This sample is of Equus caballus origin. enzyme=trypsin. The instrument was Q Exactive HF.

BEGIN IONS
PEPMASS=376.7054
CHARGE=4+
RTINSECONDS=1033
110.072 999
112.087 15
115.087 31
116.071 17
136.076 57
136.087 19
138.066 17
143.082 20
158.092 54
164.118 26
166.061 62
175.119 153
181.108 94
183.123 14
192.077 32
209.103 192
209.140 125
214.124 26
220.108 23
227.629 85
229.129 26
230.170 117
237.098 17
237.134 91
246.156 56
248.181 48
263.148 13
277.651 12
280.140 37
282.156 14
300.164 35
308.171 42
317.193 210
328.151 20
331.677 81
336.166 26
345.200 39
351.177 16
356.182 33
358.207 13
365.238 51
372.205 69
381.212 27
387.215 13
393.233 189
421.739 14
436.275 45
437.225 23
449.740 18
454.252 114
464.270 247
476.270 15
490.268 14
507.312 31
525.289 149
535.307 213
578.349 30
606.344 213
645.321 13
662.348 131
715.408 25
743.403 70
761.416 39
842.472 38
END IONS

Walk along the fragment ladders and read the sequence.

Charge 4+ and m/z 376.7054 put the neutral mass of the precursor at 1502.792 Da.

Series: y; read from: C-terminus; start: water plus a proton (19.018):
y1 175.119: +156.101 = R
y2 246.156: +71.037 = A
y3 317.193: +71.037 = A
y4 454.252: +137.059 = H
y5 525.289: +71.037 = A
y6 662.348: +137.059 = H
y7 761.416: +99.068 = V
Subtracting the last y ion from MH+: 742.38 = a gap, left open

b series, read from the N-terminus, starting from a proton (1.007):
b1 393.233: +392.226 = Y with the terminal +229.16
b2 464.270: +71.037 = A
b3 535.307: +71.037 = A
b4 606.344: +71.037 = A
b5 743.403: +137.059 = H
b6 842.472: +99.069 = V

Sequence matched: [TMT6plex]-YAAAHVHAHAAR (theoretical mass 1502.806 Da).

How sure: secure
Explained peaks: y1 = 175.119; y2 = 246.156; y3 = 317.193; y4 = 454.252; y4++ = 227.629; y5 = 525.289; y5++ = 263.148; y6 = 662.348; y6++ = 331.677; y7 = 761.416; y7++ = 381.212; y8++ = 449.740; y8+++ = 300.164; b1 = 393.233; b2 = 464.270; b3 = 535.307; b4 = 606.344; b5 = 743.403; b5++ = 372.205; b6 = 842.472; b6++ = 421.739; b7++ = 490.268; y1-NH3 = 158.092; y2-NH3 = 229.129; y4-NH3 = 437.225; y6-NH3 = 645.321; a1 = 365.238; a2 = 436.275; a3 = 507.312; a4 = 578.349; a5 = 715.408; int AA-CO = 115.087; int AA = 143.082; int AH-CO = 181.108; int AH = 209.103; int HV-CO = 209.140; int HV = 237.134; int AAH = 280.140; int AHV = 308.171; int AAAH = 351.177; imm. H = 110.072; imm. R-NH3 = 112.087; imm. Y = 136.076; intact tag = 230.170